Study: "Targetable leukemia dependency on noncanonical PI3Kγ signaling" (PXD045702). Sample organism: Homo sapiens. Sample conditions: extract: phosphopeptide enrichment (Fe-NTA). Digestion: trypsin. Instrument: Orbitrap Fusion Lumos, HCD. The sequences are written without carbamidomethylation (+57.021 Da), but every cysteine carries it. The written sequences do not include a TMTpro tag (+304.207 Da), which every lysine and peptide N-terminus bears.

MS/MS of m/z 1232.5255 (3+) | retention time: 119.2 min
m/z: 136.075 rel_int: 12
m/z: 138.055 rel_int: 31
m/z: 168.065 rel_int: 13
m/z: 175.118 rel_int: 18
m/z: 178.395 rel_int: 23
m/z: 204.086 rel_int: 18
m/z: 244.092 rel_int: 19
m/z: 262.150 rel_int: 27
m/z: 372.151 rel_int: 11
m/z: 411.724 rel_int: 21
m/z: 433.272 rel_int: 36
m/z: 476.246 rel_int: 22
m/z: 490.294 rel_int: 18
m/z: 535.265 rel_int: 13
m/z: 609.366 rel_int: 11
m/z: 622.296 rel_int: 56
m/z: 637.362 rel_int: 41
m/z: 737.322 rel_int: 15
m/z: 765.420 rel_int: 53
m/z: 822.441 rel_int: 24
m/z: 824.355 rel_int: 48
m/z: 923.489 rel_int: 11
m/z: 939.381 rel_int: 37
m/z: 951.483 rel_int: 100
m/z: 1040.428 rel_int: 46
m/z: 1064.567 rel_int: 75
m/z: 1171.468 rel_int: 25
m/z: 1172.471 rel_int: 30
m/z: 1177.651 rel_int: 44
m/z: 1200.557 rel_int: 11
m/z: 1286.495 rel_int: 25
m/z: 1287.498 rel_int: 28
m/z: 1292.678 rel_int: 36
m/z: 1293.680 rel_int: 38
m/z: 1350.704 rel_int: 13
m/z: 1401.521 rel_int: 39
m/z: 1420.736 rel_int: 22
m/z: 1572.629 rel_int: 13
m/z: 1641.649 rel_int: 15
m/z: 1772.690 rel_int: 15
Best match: QGFQGELLDGAQDYMS[Phospho]GLDDMTDSDSCLSR 90%; alternatively QGFQGELLDGAQDY[Phospho]MSGLDDMTDSDSCLSR 5%
Modifications: phosphorylation on S16 | Chemical formula: C142[13C]7H233N38[15N]2O61PS3 | Calculated mass: 3694.5435 Da | Backbone bonds with an ion: 21 of 29 | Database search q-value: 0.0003 | Protein: Zinc finger E-box-binding homeobox 2 (ZEB2, O60315) | Observed mass: 3694.555 Da | Stretches of unproven order: G10-A11, Q12-L18, C27-L28
Annotated peaks for the leading candidate: {"175.118": "y1", "262.150": "y2", "535.265": "y4", "622.296": "y5", "737.322": "y6", "824.355": "y7", "939.381": "y8", "1040.428": "y9", "1171.468": "y10", "1286.495": "y11", "1401.521": "y12", "433.272": "b1", "490.294": "b2", "637.362": "b3", "765.420": "b4", "822.441": "b5", "951.483": "b6", "1064.567": "b7", "1177.651": "b8", "1292.678": "b9", "1420.736": "b11", "609.366": "a3", "923.489": "a6", "244.092": "internal-QD", "372.151": "internal-DGAQ", "136.075": "imm. Y", "1172.471": "y10+i", "1287.498": "y11+i", "1293.680": "b9+i"}